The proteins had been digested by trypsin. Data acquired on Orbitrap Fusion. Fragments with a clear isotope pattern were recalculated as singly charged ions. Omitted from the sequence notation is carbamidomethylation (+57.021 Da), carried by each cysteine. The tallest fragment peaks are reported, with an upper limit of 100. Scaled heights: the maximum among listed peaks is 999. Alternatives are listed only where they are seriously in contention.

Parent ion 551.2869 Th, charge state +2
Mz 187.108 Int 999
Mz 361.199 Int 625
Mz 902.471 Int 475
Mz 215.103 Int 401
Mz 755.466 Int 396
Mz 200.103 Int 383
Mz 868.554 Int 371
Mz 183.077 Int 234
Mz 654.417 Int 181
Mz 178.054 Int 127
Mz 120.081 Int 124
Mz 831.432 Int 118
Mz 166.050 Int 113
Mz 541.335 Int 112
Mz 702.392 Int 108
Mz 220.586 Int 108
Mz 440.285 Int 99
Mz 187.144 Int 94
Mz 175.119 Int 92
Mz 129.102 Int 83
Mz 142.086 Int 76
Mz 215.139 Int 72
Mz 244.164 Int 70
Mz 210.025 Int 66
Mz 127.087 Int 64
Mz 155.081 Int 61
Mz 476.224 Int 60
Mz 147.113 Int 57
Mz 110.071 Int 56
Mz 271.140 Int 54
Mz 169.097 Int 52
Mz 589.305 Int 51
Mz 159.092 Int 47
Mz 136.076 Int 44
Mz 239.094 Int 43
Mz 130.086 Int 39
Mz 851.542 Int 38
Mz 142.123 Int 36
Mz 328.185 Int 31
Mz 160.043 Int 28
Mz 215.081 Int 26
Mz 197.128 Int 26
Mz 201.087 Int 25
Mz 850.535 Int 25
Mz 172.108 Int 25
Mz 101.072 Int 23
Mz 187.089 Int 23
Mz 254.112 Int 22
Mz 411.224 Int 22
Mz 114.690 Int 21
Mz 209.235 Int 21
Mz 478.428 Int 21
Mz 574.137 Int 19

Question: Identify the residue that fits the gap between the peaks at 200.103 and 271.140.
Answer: With a residue mass of 71.037, alanine (A) matches the gap of 71.037.

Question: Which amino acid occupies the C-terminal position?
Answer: R (arginine).

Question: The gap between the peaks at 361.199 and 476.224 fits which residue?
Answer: The difference is 115.025, which corresponds to aspartate (D), residue mass 115.027.

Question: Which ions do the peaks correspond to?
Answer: immonium Q 101.072, immonium W 159.092, a2 172.108, y1 175.119, b2-NH3 183.077, b2 200.103, b3-NH3 254.112, b3 271.140, y2 361.199, y3 476.224, y4 589.305, y5 702.392, y6 831.432, y7 902.471

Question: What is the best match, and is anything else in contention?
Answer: AQAELLDWR - confident, 99%

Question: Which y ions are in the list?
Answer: y1, y2, y3, y4, y5, y6 and y7.